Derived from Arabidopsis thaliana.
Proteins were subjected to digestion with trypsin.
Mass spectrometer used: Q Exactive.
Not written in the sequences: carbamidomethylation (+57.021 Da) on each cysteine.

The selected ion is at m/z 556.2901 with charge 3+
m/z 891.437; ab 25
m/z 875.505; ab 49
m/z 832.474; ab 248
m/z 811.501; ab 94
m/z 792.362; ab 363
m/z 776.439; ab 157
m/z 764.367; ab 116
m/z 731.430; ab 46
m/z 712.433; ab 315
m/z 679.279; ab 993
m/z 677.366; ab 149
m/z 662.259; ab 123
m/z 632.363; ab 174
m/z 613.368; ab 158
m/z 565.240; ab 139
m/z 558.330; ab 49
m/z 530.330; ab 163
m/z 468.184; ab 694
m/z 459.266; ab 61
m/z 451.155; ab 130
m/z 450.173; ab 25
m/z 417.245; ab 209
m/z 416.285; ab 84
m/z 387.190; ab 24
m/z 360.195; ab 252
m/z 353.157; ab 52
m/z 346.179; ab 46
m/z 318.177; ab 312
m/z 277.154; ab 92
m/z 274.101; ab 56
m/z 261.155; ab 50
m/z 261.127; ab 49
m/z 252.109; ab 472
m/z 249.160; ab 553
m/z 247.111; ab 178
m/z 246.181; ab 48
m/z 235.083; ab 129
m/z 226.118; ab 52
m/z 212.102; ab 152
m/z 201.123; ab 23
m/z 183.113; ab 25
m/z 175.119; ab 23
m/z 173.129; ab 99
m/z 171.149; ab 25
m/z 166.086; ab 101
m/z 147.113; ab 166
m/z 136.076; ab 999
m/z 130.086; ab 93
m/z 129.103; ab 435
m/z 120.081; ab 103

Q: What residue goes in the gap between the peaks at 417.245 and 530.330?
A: It works out to 113.085, which fits leucine or isoleucine (L/I) (residue mass 113.084).

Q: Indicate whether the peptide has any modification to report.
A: Yep: oxidation on M10.

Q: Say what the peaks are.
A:
| m/z | ion |
|---|---|
| 147.113 | y1 |
| 261.155 | y2 |
| 318.177 | y3 |
| 417.245 | y4 |
| 530.330 | y5 |
| 677.366 | y6 |
| 776.439 | y7 |
| 875.505 | y8 |
| 252.109 | b2 |
| 353.157 | b3 |
| 468.184 | b4 |
| 565.240 | b5 |
| 679.279 | b6 |
| 792.362 | b7 |
| 891.437 | b8 |
| 129.103 | y1-18 |
| 130.086 | y1-17 |
| 613.368 | y6-64 |
| 712.433 | y7-64 |
| 811.501 | y8-64 |
| 235.083 | b2-17 |
| 450.173 | b4-18 |
| 451.155 | b4-17 |
| 662.259 | b6-17 |
| 764.367 | a7 |
| 212.102 | int PN |
| 247.111 | int VM[+15.9949] |
| 261.127 | int M[+15.9949]L |
| 346.179 | int VVM[+15.9949] |
| 360.195 | int VM[+15.9949]L |
| 459.266 | int IVVM[+15.9949] |

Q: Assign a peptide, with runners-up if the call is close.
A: NHTDPNIVVM[+15.9949]LVGNK
Assignment confidence: 0.99

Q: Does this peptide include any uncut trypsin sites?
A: Missed sites: 0.